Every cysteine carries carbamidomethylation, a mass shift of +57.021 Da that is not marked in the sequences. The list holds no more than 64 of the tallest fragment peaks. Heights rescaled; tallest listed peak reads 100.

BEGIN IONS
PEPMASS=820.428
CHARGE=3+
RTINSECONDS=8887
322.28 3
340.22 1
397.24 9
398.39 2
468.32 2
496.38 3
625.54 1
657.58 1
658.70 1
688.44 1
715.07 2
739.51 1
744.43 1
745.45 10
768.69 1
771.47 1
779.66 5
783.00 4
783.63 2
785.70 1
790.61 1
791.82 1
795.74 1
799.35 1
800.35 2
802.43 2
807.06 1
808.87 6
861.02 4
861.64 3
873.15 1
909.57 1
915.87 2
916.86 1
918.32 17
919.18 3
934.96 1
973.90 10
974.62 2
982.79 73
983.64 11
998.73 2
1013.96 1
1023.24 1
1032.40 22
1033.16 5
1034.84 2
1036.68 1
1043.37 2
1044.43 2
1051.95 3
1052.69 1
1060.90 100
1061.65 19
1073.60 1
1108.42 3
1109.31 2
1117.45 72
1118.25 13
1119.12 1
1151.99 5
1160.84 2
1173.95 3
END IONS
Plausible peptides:
1. [Delta:H(2)C(2)]-LSLGVENYEDIERDIIQALDK: 0.85
Monoisotopic mass: 2458.2591 Da; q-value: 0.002; Protein match: homocysteine desulfhydrase (NWMN_0351, A0A0H3KEB2); Residues: 340-360; Observed mass: 2458.262 Da
Fragment assignments:
  800.35 y_7
  779.66 y_13^2
  861.02 y_14^2
  918.32 y_15^2
  982.79 y_16^2
  1032.40 y_17^2
  1060.90 y_18^2
  1117.45 y_19^2
  745.45 y_19^3
  397.24 b_4
  496.38 b_5
  322.28 b_3-H2O
  468.32 a_5
  973.90 y_16-H2O^2 or y_16-NH3^2
  398.39 b_4 isotope

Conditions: Taxonomy: Staphylococcus aureus subsp. aureus str. Newman. Enzyme used for proteolysis: trypsin. Fragmentation: CID. Fragment tolerance: 0.5 m/z.